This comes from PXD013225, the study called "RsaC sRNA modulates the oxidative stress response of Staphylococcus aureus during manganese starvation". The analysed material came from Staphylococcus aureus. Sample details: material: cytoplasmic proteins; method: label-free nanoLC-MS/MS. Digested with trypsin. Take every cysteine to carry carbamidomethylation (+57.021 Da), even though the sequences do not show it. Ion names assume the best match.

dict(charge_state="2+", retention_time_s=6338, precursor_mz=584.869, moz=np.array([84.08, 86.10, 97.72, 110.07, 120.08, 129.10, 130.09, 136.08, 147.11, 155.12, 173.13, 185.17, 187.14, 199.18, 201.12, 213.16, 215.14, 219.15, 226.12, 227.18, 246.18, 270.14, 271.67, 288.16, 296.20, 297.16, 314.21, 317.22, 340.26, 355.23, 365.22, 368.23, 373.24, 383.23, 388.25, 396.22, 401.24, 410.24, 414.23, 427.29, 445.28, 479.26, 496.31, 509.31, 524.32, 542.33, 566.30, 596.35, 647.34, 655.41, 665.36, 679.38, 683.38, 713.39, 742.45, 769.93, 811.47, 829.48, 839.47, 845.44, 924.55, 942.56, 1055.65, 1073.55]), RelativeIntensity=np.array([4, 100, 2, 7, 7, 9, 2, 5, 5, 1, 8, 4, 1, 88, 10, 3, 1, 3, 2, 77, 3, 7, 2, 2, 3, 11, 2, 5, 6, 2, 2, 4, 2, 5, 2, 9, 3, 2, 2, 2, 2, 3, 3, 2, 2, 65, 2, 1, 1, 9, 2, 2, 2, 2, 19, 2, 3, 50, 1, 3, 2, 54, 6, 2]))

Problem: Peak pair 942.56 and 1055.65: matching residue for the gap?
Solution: Observed difference: 113.09. Matching residue: leucine or isoleucine (L/I). Residue mass: 113.08.

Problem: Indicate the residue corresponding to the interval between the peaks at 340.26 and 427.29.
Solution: The gap equals 87.03 and corresponds to serine (S), which has a residue mass of 87.03.

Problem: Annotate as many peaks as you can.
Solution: 147.11 y(1) +K, 246.18 y(2) +V, 317.22 y(3) +A, 388.25 y(4) +A, 445.28 y(5) +G, 542.33 y(6) +P, 271.67 y(6)++, 655.41 y(7) +L, 742.45 y(8) +S, 829.48 y(9) +S, 942.56 y(10) +L, 1055.65 y(11) +L, 227.18 b(2) +IL, 340.26 b(3) +L, 427.29 b(4) +S, 129.10 y(1)-H2O, 130.09 y(1)-NH3, 811.47 y(9)-H2O, 924.55 y(10)-H2O, 496.31 b(5)-H2O, 199.18 a(2), 173.13 LS-CO internal, 201.12 LS internal, 226.12 PGA internal, 270.14 LSS-H2O internal, 288.16 LSS internal, 296.20 LLS-H2O internal, 297.16 PGAA internal, 314.21 LLS internal, 396.22 PGAAV internal, 401.24 LLSS internal, 84.08 imm(K-NH3), 86.10 imm(L/I)

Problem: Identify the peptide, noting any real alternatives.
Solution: ILLSSLPGAAVK, very high

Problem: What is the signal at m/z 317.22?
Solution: Identity of m/z 317.22: y(3) - the last 3 residues (AVK), charge 1+.

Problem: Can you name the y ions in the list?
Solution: y1, y2, y3, y4, y5, y6, y7, y8, y9, y10 and y11.